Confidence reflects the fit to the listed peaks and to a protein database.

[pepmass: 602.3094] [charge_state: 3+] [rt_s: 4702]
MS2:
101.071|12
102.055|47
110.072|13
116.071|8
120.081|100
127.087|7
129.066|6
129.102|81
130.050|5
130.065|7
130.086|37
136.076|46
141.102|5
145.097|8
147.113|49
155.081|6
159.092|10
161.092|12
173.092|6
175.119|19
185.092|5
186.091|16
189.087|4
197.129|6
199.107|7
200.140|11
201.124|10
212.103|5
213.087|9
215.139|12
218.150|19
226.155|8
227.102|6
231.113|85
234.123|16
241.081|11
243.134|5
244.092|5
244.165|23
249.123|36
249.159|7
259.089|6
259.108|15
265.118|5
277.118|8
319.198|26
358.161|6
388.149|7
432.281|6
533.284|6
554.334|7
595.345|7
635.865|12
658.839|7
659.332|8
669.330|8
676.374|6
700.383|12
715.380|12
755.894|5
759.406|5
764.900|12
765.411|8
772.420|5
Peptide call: EFEEYIRDKYITAK
Assignment confidence: 99%
Mods: none
Formula: C83H125N19O26
Bond coverage: 9 of 13
Precursor neutral mass: 1803.906 Da
Residues the ladder does not order: E1-F2, I6-K9
Annotated peaks: 147.113 -> y1, 218.150 -> y2, 319.198 -> y3, 432.281 -> y4, 595.345 -> y5, 554.334 -> y9²⁺, 635.865 -> y10²⁺, 700.383 -> y11²⁺, 764.900 -> y12²⁺, 277.118 -> b2, 129.102 -> y1-H2O, 130.086 -> y1-NH3, 200.140 -> y2-H2O, 201.124 -> y2-NH3, 755.894 -> y12-H2O²⁺, 259.108 -> b2-H2O, 388.149 -> b3-H2O, 102.055 -> a1, 249.123 -> a2, 145.097 -> TA-CO internal, 155.081 -> TA-H2O internal, 173.092 -> TA internal, 197.129 -> IT-H2O internal, 215.139 -> IT internal, 120.081 -> immonium F, 136.076 -> immonium Y

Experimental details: This one is from Homo sapiens. Sample conditions: material: peripheral blood mononuclear cells; treatment: inflammatory stimulation; extract: nuclear proteins; method: Q Exactive LC-MS/MS. The proteins underwent trypsin digestion. The technique used to fragment the peptides was HCD.